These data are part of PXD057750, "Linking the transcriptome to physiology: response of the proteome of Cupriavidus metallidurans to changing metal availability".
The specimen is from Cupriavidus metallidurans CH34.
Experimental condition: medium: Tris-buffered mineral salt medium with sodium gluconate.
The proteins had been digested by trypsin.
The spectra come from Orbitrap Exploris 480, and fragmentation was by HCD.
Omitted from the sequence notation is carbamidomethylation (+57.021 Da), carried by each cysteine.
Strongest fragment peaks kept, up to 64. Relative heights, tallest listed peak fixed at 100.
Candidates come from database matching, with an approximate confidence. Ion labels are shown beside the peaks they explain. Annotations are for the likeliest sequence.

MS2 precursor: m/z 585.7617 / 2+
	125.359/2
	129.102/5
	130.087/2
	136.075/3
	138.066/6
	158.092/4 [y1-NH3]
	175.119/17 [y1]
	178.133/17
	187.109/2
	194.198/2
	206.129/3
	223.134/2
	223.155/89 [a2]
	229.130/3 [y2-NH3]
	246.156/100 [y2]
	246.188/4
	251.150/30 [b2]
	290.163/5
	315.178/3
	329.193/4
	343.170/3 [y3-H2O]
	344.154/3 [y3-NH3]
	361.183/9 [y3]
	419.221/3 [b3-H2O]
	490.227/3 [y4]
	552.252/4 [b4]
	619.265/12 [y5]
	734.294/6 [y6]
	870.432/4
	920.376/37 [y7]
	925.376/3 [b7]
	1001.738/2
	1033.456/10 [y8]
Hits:
  HIWDEEN[Deamidated]AR (prob. 0.99)
Formula: C50H71N15O18; Share of listed intensity explained: 83%; Backbone bonds with an ion: 8 of 8; Protein match: Acyl-CoA dehydrogenase (Rmet_0944, Q1LPU6); Organism: Cupriavidus metallidurans; Observed mass: 1169.509 Da